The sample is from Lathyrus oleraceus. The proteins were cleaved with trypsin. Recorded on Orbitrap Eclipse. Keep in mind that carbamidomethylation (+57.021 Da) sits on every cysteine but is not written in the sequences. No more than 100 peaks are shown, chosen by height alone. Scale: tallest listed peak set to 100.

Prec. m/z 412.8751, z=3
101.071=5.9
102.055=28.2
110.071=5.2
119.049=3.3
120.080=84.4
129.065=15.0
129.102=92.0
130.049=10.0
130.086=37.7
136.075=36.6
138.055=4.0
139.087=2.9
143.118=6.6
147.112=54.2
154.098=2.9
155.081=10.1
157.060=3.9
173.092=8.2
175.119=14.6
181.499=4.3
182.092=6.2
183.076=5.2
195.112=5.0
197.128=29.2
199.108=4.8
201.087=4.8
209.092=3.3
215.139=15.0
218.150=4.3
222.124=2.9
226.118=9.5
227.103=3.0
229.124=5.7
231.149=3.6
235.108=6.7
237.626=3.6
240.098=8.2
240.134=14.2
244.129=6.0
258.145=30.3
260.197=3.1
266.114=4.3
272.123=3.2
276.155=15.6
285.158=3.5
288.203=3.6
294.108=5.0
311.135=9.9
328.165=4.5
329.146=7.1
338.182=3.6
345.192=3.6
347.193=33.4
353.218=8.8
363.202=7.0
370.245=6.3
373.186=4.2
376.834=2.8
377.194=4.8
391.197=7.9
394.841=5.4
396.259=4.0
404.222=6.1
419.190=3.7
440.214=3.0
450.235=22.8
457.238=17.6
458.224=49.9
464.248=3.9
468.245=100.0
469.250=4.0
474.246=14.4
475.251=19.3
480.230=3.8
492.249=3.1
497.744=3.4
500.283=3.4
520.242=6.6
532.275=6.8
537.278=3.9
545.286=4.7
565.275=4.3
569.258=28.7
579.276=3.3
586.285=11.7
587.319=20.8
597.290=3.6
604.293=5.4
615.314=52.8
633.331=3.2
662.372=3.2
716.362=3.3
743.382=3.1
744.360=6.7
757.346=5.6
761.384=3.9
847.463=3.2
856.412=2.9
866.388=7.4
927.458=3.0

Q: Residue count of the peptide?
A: Residue count: 10.

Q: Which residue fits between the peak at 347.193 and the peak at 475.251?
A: The match is glutamine (Q): gap 128.058, residue mass 128.059.

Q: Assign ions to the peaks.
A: y1 147.112 | y2 276.155 | y3 347.193 | y4 475.251 | y5 604.293 | y7 866.388 | y8²⁺ 497.744 | b5 633.331 | y1-H2O 129.102 | y1-NH3 130.086 | y2-H2O 258.145 | y4-H2O 457.238 | y4-NH3 458.224 | y4-H2O²⁺ 229.124 | y5-H2O 586.285 | y9-H2O²⁺ 545.286 | b3-H2O 353.218 | b4-H2O 468.245 | b5-H2O 615.314 | b6-H2O 744.360 | a1 102.055 | a2 215.139 | int. AE-CO 173.092 | int. AE-H2O 183.076 | int. AE 201.087 | int. KD 244.129 | int. EQA-H2O 311.135 | int. EQA 329.146 | int. KDF 391.197 | int. KDFE 520.242 | Q immonium 101.071 | F immonium 120.080 | b4-H2O 13C 469.250

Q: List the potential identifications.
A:
* EIKDFEQAEK (0.99)

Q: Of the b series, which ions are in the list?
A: b5.

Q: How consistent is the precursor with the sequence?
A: Computed m/z 412.8751, giving +0.1 ppm error.